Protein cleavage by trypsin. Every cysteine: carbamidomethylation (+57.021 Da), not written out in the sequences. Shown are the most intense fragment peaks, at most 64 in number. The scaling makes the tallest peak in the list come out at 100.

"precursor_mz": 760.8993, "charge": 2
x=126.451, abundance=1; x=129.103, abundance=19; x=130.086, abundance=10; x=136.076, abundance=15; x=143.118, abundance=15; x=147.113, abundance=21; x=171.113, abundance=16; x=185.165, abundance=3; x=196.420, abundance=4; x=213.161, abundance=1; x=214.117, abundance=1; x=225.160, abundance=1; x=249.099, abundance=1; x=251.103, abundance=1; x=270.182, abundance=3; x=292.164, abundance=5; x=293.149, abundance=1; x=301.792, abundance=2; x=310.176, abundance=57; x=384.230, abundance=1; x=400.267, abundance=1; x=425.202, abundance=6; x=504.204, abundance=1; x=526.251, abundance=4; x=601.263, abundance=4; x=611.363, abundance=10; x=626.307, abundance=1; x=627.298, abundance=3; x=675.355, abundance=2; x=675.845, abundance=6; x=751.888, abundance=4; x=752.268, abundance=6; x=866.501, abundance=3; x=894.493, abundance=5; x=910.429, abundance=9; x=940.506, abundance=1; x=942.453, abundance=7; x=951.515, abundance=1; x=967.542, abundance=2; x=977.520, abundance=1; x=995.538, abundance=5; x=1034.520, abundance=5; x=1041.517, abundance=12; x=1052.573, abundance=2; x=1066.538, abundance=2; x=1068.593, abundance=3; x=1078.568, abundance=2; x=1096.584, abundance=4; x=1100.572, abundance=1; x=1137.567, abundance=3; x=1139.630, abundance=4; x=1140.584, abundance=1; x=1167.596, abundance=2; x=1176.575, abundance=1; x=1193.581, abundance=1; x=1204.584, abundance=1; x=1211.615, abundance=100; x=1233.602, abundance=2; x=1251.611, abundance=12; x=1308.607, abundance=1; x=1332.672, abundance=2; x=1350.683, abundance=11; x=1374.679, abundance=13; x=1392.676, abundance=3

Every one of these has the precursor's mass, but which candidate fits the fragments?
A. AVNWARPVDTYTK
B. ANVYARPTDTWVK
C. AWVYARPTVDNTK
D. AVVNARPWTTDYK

D, that is, AVVNARPWTTDYK.

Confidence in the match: firm, 99%
Annotated peaks:
1211.615	b11
310.176	y2
147.113	y1
129.103	y1-H2O
171.113	b2
136.076	imm. Y
143.118	a2
1374.679	b12
1251.611	y10
1350.683	y11
611.363	b6
130.086	y1-NH3
910.429	y7
675.845	y11++
425.202	y3
995.538	b9
292.164	y2-H2O
894.493	b8
1096.584	b10
601.263	internal PWTTD
526.251	y4
751.888	precursor-H2O++
627.298	y5
270.182	b3
866.501	a8
1137.567	y9
1068.593	a10
1332.672	y11-H2O
1066.538	y8
967.542	a9
1233.602	y10-H2O
1078.568	b10-H2O
293.149	y2-NH3
626.307	y10++
214.117	internal VN
977.520	b9-H2O